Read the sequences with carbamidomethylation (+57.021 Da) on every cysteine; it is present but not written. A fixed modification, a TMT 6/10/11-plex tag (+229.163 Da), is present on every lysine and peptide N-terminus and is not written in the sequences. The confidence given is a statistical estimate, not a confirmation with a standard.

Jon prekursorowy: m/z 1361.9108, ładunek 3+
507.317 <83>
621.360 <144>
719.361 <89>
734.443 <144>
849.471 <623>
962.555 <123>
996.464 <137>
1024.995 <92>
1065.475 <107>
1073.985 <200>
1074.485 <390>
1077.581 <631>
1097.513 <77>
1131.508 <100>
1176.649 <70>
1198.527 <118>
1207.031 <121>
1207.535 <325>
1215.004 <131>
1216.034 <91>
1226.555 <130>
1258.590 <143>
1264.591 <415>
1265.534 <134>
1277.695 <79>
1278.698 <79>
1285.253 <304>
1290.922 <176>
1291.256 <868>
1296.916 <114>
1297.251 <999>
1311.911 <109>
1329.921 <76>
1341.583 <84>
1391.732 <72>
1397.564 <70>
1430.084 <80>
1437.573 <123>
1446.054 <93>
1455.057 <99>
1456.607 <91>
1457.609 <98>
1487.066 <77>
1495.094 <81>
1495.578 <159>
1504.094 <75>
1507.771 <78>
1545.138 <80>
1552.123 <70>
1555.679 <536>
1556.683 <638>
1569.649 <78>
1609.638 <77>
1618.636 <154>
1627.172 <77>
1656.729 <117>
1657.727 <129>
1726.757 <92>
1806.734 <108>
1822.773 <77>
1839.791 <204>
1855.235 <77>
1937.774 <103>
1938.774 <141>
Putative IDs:
  CSLENYTEDDVTS[Phospho]NPS[Phospho]NDFDNTVDIDLNMK | 0.95
Molecular formula: C158[13C]8H259N39[15N]2O70P2S2; Error: +0.3 ppm; Cleavages seen: 18 of 29; Species: Plasmodium falciparum; Order not fixed by the main ion series: C1-E4, N5-Y6, S13-N14, P15-D20, M29-K30
Ions assigned: 507.317 -> y2 | 621.360 -> y3 | 734.443 -> y4 | 849.471 -> y5 | 962.555 -> y6 | 1077.581 -> y7 | 1176.649 -> y8 | 1277.695 -> y9 | 1391.732 -> y10 | 1073.985 -> y16++ | 719.361 -> b4 | 996.464 -> b6 | 1097.513 -> b7 | 1226.555 -> b8 | 1341.583 -> b9 | 1456.607 -> b10 | 1555.679 -> b11 | 1656.729 -> b12 | 1937.774 -> b14 | 1024.995 -> y16-H3PO4++ | 1065.475 -> y16-NH3++ | 1216.034 -> y19-H3PO4++ | 1839.791 -> b14-H3PO4 | 1074.485 -> y16++ isotope | 1278.698 -> y9 isotope | 1457.609 -> b10 isotope | 1556.683 -> b11 isotope | 1657.727 -> b12 isotope | 1938.774 -> b14 isotope

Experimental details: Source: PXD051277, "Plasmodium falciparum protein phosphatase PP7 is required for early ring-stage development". Sample organism: Plasmodium falciparum 3D7. Conditions of this sample: strain: 3D7 DiCre PP7-HA:loxP; material: schizonts (saponin-lysed parasite pellet); medium: RPMI 1640 with Albumax II in human erythrocytes; extract: SMOAC phosphopeptide enrichment, basic reversed-phase fractionation; tmt channels: vehicle (DMSO) vs rapamycin-induced PP7 disruption, 5 each; fraction: fraction 4. Protease for the digest: trypsin. Spectra from Orbitrap Eclipse, fragmentation method CID.